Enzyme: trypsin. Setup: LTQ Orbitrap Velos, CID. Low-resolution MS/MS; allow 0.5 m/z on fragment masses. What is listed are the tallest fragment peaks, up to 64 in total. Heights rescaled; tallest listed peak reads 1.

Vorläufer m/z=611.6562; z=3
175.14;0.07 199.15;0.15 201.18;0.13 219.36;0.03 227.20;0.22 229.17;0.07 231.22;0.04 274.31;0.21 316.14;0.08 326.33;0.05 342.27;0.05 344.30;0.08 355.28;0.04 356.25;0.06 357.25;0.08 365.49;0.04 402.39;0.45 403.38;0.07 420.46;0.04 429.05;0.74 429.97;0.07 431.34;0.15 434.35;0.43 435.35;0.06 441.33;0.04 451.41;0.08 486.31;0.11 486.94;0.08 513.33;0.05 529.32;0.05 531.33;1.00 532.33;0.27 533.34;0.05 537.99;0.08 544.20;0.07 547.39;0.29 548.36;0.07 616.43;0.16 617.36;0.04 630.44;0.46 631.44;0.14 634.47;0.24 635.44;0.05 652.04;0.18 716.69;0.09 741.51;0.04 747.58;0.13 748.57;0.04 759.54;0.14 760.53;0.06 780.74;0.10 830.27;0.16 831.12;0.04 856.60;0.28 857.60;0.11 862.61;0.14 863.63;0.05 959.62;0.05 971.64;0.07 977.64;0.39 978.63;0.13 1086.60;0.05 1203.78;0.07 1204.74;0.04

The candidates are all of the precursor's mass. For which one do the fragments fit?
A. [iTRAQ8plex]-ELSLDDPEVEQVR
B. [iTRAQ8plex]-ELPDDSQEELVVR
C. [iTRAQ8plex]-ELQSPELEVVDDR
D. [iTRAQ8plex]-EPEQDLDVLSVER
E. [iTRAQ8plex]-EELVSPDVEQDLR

Answer: A ([iTRAQ8plex]-ELSLDDPEVEQVR).

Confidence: 0.99
Identified fragments: 175.14 y1; 274.31 y2; 402.39 y3; 403.38 y3 isotope; 429.05 y7^2+; 434.35 b1; 435.35 b1 isotope; 486.31 y8^2+; 513.33 y4-H2O; 531.33 y4; 532.33 y4 isotope; 537.99 b7^2+; 547.39 b2; 548.36 b2 isotope; 616.43 b3-H2O; 617.36 b3-H2O isotope; 630.44 y5; 631.44 y5 isotope; 634.47 b3; 635.44 b3 isotope; 652.04 b9^2+; 716.69 b10^2+; 741.51 y6-H2O; 747.58 b4; 748.57 b4 isotope; 759.54 y6; 760.53 y6 isotope; 780.74 b11^2+; 830.27 b12^2+; 856.60 y7; 857.60 y7 isotope; 862.61 b5; 863.63 b5 isotope; 959.62 b6-H2O; 971.64 y8; 977.64 b6; 978.63 b6 isotope; 1086.60 y9; 1203.78 b8; 1204.74 b8 isotope